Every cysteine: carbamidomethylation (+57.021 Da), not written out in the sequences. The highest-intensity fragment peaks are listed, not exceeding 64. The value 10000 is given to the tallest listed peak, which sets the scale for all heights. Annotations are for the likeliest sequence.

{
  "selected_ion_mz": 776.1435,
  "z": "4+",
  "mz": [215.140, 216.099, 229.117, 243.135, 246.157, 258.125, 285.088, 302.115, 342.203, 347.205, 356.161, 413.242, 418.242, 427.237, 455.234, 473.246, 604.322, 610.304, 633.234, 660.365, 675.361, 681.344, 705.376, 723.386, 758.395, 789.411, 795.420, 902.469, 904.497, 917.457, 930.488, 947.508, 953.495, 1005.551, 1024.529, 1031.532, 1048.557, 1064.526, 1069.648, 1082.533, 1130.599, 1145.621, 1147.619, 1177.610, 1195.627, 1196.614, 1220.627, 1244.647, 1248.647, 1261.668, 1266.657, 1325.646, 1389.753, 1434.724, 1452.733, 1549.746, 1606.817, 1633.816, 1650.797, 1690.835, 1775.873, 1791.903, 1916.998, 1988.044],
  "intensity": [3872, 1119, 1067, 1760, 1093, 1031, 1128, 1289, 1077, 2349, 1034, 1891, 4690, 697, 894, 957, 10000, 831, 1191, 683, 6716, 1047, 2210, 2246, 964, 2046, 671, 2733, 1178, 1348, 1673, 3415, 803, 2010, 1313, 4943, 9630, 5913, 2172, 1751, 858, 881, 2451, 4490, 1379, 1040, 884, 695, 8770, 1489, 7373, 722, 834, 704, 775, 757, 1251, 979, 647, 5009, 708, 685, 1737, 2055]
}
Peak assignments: 246.157: y2 +AR; 347.205: y3 +T; 418.242: y4 +A; 604.322: y5 +W; 675.361: y6 +A; 947.508: y8 +K(+43.01)T; 1048.557: y9 +T; 1147.619: y10 +V; 1261.668: y11 +N; 243.135: b2 +EL; 473.246: b4 +MV; 723.386: b6 +IH; 1082.533: b9 +PDF; 1195.627: b10 +L; 1266.657: b11 +A; 1452.733: b12 +W; 758.395: y7-H2O; 930.488: y8-NH3; 1031.532: y9-NH3; 1130.599: y10-NH3; 1244.647: y11-NH3; 356.161: b3-H2O; 455.234: b4-H2O; 705.376: b6-H2O; 917.457: b8-H2O; 1064.526: b9-H2O; 1177.610: b10-H2O; 1248.647: b11-H2O; 1434.724: b12-H2O; 1549.746: b13-H2O; 1650.797: b14-H2O; 215.140: a2; 216.099: internal TN; 258.125: internal AW; 302.115: internal WD
Match: ELMVIHPDFLAWDTATNVTK(+43.01)TAWATAR, probability 0.90
Modified residues: carbamylation on K20
Monoisotopic mass: 3100.5440 Da
Explained intensity: 72%
Cleavages seen: 16 of 26
Species: Enterobacter cloacae
Residues the ladder does not order: E1-L2, M3-V4, I5-H6, P7-F9, D13-T16, K20-T21, A26-R27

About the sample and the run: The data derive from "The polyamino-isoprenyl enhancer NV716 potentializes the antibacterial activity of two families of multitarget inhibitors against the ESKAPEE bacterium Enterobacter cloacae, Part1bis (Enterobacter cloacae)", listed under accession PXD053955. The sample derives from Enterobacter cloacae. The sample: strain: ATCC 23355; material: cell lysate; extract: streptavidin enrichment of click-labelled proteins. The digestion used trypsin. The instrument in this experiment was Q Exactive Plus. Multiply charged fragments may be listed at their singly charged m/z, since the data were charge-deconvoluted.